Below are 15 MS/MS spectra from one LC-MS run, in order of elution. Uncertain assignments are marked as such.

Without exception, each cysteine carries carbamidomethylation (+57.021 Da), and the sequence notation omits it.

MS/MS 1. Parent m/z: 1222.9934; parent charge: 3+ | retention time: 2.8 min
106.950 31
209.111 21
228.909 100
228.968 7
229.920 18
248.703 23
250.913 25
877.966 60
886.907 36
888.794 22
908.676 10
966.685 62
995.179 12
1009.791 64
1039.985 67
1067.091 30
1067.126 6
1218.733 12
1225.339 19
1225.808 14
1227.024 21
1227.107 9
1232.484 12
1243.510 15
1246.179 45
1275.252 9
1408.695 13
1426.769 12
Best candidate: unknown

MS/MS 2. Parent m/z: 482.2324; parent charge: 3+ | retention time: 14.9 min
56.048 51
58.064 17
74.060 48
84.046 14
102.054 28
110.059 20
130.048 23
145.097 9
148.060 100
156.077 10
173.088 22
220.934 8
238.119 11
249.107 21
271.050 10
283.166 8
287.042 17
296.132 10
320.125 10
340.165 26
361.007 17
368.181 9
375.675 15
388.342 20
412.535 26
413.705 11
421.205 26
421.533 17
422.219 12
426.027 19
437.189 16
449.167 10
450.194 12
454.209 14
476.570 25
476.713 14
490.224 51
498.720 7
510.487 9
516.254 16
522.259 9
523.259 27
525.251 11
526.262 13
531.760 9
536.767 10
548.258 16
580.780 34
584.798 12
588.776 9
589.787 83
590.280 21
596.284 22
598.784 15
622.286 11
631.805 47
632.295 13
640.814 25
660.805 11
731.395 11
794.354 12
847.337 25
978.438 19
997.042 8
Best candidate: ATM[Oxidation]VHTHTTVTTE
Estimated confidence: 0.90
Share of listed intensity explained: 32%; Bond coverage: 7 of 12; Species: Haloferax mediterranei
Assigned peaks: 74.06 imm. T | 102.05 imm. E | 130.05 y1-H2O | 145.10 a2 | 148.06 y1 | 173.09 b2 | 249.11 y2 | 320.13 b3 | 498.72 b9++ | 548.26 b10++ | 589.79 b11-H2O++ | 598.78 b11++ | 794.35 b7 | 978.44 b9-H2O

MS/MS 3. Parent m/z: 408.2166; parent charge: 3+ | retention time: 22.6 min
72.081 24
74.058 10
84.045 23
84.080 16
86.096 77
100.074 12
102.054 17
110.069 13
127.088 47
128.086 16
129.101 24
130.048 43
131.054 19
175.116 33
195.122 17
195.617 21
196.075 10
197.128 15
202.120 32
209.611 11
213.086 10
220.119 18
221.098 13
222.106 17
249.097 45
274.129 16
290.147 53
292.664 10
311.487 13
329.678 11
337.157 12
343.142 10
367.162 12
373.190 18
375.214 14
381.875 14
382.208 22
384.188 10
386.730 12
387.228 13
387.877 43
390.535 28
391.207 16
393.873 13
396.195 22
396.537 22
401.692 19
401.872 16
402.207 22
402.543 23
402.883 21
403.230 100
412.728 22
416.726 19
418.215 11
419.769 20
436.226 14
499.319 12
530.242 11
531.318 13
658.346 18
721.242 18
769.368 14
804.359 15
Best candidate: not identified

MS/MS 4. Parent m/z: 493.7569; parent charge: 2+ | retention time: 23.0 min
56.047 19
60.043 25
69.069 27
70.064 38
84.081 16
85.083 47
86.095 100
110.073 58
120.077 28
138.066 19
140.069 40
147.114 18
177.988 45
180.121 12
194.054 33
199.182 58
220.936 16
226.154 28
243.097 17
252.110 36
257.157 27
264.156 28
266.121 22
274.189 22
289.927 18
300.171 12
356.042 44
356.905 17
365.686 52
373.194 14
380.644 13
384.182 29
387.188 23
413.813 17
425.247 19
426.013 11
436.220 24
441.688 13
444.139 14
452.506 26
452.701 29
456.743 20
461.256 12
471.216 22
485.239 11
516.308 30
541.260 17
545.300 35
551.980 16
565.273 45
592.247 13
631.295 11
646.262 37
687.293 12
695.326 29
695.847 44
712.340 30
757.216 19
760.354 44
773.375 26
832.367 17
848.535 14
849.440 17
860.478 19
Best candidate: not identified

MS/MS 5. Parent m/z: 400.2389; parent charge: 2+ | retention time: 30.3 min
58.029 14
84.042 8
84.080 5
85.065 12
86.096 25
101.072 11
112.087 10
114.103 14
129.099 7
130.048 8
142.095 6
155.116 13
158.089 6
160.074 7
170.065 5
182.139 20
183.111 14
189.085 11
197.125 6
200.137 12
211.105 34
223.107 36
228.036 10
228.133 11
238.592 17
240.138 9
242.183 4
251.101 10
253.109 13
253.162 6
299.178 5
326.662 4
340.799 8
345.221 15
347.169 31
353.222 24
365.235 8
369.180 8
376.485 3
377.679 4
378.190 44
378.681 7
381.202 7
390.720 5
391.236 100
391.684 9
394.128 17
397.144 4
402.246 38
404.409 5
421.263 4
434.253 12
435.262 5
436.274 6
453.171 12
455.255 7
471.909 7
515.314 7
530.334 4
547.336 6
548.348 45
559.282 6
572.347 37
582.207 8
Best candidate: not identified

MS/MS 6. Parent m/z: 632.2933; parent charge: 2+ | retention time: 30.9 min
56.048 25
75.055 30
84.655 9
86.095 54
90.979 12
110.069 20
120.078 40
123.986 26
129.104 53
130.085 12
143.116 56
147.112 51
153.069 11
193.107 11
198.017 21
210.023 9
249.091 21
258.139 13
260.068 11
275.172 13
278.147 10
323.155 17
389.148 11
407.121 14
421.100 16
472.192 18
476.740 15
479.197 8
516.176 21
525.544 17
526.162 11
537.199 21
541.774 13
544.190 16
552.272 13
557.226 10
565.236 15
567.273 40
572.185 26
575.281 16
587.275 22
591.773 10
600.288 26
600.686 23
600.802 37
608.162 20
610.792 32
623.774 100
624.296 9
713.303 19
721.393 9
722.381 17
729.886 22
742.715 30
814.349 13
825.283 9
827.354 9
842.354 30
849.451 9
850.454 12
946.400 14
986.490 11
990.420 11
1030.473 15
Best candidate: no reliable match

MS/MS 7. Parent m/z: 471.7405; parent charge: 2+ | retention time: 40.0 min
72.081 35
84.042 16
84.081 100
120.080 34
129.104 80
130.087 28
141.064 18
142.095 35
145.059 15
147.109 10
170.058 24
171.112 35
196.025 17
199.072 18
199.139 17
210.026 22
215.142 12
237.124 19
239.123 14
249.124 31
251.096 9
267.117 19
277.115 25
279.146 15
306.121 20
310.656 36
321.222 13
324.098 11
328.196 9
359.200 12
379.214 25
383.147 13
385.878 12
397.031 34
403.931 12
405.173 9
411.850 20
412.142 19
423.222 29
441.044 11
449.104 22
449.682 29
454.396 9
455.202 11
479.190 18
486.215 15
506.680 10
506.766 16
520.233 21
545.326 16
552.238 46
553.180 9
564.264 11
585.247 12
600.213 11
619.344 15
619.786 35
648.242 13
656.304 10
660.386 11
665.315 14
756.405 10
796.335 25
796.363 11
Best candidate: GEHLDIMK
Estimated confidence: 0.90
Share of listed intensity explained: 20%; Bond coverage: 5 of 7
Assigned peaks: 84.04 imm. E-H2O | 84.08 imm. K-NH3 | 130.09 y1-NH3 | 147.11 y1 | 306.12 b3-H2O | 552.24 b5 | 619.34 y5 | 665.32 b6 | 756.41 y6 | 796.36 b7

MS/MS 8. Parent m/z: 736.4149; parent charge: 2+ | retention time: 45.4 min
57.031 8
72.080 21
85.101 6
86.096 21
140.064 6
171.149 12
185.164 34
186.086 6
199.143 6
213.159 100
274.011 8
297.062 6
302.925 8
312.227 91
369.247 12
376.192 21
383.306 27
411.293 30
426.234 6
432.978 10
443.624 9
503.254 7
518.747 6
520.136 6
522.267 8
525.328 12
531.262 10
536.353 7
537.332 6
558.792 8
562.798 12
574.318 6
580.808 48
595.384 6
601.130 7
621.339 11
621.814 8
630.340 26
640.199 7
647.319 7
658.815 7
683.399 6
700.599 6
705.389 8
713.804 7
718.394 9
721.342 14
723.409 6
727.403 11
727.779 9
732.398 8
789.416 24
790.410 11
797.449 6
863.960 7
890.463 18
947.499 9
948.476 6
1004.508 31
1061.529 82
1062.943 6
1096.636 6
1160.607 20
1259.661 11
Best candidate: IVVVGGGTGGTVVSNR
Estimated confidence: 0.99
Share of listed intensity explained: 69%; Bond coverage: 10 of 15; Species: Haloferax mediterranei
Assigned peaks: 72.08 imm. V | 86.10 imm. L/I | 171.15 internal-VV-CO | 185.16 a2 | 199.14 internal-VV | 213.16 b2 | 312.23 b3 | 376.19 y3 | 411.29 b4 | 522.27 y12-H2O++ | 531.26 y12++ | 580.81 y13++ | 621.34 y14-H2O++ | 621.81 y14-NH3++ | 630.34 y14++ | 683.40 b8 | 727.40 precursor-H2O++ | 732.40 y7 | 789.42 y8 | 797.45 b10 | 890.46 y9 | 947.50 y10 | 1004.51 y11 | 1061.53 y12 | 1096.64 b13 | 1160.61 y13 | 1259.66 y14

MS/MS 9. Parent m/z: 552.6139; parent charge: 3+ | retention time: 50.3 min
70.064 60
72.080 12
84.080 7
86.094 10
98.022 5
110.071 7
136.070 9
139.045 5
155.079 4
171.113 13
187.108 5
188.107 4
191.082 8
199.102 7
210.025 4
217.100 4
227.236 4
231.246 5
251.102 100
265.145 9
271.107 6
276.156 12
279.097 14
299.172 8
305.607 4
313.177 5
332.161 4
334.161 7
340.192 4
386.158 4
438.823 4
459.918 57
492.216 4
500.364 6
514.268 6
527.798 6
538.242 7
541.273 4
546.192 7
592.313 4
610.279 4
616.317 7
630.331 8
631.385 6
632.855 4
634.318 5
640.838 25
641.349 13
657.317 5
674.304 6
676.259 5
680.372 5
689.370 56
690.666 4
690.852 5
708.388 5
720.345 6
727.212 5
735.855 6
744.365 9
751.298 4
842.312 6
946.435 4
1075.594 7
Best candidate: DYPPELSALKEHEK
Estimated confidence: 0.90
Share of listed intensity explained: 56%; Bond coverage: 6 of 13; Species: Haloferax mediterranei
Assigned peaks: 70.06 imm. P | 84.08 imm. K-NH3 | 86.09 imm. L/I | 110.07 imm. H | 251.10 a2 | 276.16 y2 | 279.10 b2 | 459.92 y12+++ | 514.27 y13+++ | 527.80 y9++ | 592.31 y10++ | 640.84 y11++ | 680.37 y12-H2O++ | 689.37 y12++ | 690.85 b12++

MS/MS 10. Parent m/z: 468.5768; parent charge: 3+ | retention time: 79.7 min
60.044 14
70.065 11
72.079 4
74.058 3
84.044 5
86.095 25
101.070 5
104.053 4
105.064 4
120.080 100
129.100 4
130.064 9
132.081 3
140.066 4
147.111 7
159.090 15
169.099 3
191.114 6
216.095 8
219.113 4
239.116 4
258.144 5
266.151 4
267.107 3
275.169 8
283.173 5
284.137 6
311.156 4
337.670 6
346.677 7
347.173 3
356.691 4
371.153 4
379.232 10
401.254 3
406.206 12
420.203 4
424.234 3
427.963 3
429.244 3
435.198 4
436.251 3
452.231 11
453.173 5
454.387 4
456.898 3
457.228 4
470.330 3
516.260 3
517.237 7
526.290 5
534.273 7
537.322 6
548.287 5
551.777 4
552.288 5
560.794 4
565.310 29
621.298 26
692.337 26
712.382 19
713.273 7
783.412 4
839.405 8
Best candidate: WPPALFASQMQK
Estimated confidence: 0.99
Share of listed intensity explained: 76%; Bond coverage: 9 of 11; Species: Haloferax mediterranei
Assigned peaks: 60.04 imm. S | 70.07 imm. P | 84.04 imm. Q-NH3 | 86.10 imm. L/I | 101.07 imm. Q | 104.05 imm. M | 120.08 imm. F | 147.11 y1 | 159.09 imm. W | 216.10 internal-SQ | 219.11 internal-FA | 258.14 y2-NH3 | 275.17 y2 | 284.14 b2 | 311.16 y5++ | 337.67 y6-H2O++ | 346.68 y6++ | 379.23 internal-PPAL | 406.21 y3 | 420.20 y7++ | 424.23 a4 | 452.23 b4 | 516.26 y4-H2O | 517.24 y4-NH3 | 534.27 y4 | 552.29 y10-NH3++ | 560.79 y10++ | 565.31 b5 | 621.30 y5 | 692.34 y6 | 712.38 b6 | 783.41 b7 | 839.41 y7

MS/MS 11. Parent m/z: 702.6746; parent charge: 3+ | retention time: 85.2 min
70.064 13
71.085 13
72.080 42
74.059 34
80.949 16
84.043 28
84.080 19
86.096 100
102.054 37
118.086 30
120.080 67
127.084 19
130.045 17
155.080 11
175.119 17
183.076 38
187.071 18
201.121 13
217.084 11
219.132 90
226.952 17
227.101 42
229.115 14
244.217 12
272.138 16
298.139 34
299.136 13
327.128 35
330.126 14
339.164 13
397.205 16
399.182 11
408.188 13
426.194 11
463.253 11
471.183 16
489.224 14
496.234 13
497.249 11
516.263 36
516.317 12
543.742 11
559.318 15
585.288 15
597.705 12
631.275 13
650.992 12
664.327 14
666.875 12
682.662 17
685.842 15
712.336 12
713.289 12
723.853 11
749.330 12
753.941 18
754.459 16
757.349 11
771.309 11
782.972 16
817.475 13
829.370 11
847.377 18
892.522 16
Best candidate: none found

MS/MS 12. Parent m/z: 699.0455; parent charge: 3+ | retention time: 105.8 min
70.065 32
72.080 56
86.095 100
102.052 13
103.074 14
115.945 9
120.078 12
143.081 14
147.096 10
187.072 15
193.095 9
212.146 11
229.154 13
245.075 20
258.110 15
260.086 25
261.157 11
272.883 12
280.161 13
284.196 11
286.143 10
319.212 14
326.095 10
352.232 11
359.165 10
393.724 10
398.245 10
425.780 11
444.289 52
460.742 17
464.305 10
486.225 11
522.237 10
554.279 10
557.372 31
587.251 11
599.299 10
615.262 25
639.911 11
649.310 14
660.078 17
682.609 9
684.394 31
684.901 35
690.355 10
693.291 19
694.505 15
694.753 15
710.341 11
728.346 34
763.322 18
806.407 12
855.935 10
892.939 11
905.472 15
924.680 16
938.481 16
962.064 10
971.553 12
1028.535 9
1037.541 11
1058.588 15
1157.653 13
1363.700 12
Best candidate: EDIEQIPLVSGDELIGIVR
Estimated confidence: 0.90
Share of listed intensity explained: 50%; Bond coverage: 8 of 18; Species: Haloferax mediterranei
Assigned peaks: 70.07 imm. P | 72.08 imm. V | 86.10 imm. L/I | 245.08 b2 | 258.11 internal-EQ | 260.09 internal-SGD | 284.20 internal-LIG | 444.29 y4 | 557.37 y5 | 615.26 b5 | 684.39 y13++ | 684.90 y13++ isotope | 710.34 b6-H2O | 728.35 b6 | 938.48 b8 | 971.55 y9 | 1037.54 b9 | 1058.59 y10 | 1157.65 y11

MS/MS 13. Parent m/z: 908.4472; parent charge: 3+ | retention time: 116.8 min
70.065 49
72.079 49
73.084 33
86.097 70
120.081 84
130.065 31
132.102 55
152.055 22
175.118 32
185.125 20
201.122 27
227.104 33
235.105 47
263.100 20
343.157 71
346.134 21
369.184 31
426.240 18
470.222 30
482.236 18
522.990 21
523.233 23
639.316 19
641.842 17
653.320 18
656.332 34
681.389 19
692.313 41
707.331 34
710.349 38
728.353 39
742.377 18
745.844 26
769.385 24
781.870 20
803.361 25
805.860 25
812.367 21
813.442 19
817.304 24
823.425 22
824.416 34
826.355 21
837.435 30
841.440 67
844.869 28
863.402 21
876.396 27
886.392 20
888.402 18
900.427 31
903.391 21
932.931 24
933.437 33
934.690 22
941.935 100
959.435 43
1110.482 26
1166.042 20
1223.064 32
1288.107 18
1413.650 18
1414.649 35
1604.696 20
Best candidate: ISALNDAGVPVGDTPEEVADHIEDFL
Estimated confidence: 0.90
Share of listed intensity explained: 47%; Bond coverage: 9 of 25; Species: Haloferax mediterranei
Assigned peaks: 70.07 imm. P | 72.08 imm. V | 86.10 imm. L/I | 120.08 imm. F | 132.10 y1 | 201.12 b2 | 343.16 internal-LND | 470.22 internal-PVGDT | 523.23 y4 | 707.33 y12++ | 742.38 b8 | 813.44 a9 | 823.43 b9-H2O | 824.42 b9-NH3 | 841.44 b9 | 888.40 y7 | 932.93 y17-H2O++ | 933.44 y17-H2O++ isotope | 941.94 y17++ | 959.44 y8 | 1223.06 b24++ | 1288.11 b25-NH3++ | 1413.65 y12

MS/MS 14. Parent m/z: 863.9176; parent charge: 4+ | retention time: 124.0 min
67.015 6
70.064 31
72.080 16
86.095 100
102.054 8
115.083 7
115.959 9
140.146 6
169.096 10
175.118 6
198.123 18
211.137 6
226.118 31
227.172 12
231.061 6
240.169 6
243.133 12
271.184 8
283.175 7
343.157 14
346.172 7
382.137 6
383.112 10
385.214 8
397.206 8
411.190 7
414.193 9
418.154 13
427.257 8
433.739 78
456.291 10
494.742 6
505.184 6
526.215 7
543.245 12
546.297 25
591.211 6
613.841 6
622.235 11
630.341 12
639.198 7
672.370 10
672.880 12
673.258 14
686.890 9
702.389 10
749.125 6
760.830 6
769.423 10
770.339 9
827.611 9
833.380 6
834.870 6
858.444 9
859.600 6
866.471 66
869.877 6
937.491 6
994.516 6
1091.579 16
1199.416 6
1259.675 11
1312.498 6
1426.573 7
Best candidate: SDNTSWYDDDILLEALNDLPAPQPPTDAPLR
Estimated confidence: 0.90
Share of listed intensity explained: 66%; Bond coverage: 13 of 30; Species: Haloferax mediterranei
Assigned peaks: 70.06 imm. P | 86.10 imm. L/I | 102.05 imm. E | 169.10 internal-PA | 175.12 y1 | 198.12 internal-PQ-CO | 226.12 internal-PQ | 231.06 internal-DD | 243.13 internal-LE | 385.21 y7++ | 397.21 internal-DLPA | 411.19 internal-PPTD | 418.15 b4 | 427.26 internal-LLEA | 433.74 y8++ | 456.29 y4 | 505.18 b5 | 546.30 y10++ | 630.34 y12++ | 672.37 y6 | 673.26 b6-H2O | 686.89 y13++ | 769.42 y7 | 866.47 y8 | 994.52 y9 | 1091.58 y10 | 1199.42 b10 | 1259.68 y12 | 1312.50 b11

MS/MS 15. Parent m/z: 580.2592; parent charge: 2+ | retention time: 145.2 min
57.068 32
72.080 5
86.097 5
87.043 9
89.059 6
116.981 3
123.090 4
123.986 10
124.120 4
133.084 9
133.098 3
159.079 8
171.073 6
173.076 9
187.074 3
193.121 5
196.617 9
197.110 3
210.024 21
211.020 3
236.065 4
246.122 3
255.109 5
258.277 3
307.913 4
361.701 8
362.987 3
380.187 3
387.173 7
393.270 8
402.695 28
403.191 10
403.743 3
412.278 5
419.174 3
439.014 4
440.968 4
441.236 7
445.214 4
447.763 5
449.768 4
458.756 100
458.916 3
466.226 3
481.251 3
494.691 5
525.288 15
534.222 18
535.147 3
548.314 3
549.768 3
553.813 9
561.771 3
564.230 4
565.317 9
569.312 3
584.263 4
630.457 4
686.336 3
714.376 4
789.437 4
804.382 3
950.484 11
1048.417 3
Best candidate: unassigned

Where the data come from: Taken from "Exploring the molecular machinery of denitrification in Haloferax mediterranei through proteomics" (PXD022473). The sample derives from Haloferax mediterranei ATCC 33500. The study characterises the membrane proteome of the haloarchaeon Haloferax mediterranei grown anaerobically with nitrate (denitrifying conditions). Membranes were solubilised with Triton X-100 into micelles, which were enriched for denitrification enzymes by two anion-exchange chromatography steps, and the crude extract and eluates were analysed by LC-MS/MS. Sample details: strain: R-4 (ATCC 33500); material: membrane fraction (detergent micelles); genotype: wild type; treatment: anaerobic with 50 mM nitrate (denitrifying); time: 6 days anaerobic incubation; medium: 20% salt water with 0.5% yeast extract; extract: Triton X-100 solubilised membrane proteins; method: reversed-phase peptide LC, positive ESI QTOF, Auto MS/MS. Protein digestion was performed with trypsin. Fragmentation: CID.